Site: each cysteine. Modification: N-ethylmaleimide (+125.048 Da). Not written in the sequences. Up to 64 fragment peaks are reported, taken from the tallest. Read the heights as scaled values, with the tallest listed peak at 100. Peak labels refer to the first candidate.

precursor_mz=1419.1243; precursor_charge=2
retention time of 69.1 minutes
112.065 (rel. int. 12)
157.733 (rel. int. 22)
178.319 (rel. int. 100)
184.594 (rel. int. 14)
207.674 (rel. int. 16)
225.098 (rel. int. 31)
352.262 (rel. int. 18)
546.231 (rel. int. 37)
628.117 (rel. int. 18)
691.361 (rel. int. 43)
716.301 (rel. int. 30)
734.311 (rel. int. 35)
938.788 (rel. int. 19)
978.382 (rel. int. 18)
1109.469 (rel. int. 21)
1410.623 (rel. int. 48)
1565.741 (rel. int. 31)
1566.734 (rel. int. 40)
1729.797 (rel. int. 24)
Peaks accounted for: y6 = 691.361, y16 = 1565.741, b2 +SH = 225.098, b5 +SAY = 546.231, b7 +ST = 734.311, b7-H2O = 716.301, prec-NH3++ = 1410.623, y16 iso1 = 1566.734
Candidate: SHSAYSTPYDYPGAATASFGDLSQMGR (0.60) / none of these (0.40)

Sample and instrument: The study covers Yarrowia lipolytica and Rhodotorula toruloides. Sample conditions: strain: IFO0880; material: cells; method: label-free data-dependent acquisition, Orbitrap Fusion Lumos. Digest: trypsin. Peptides were fragmented with HCD.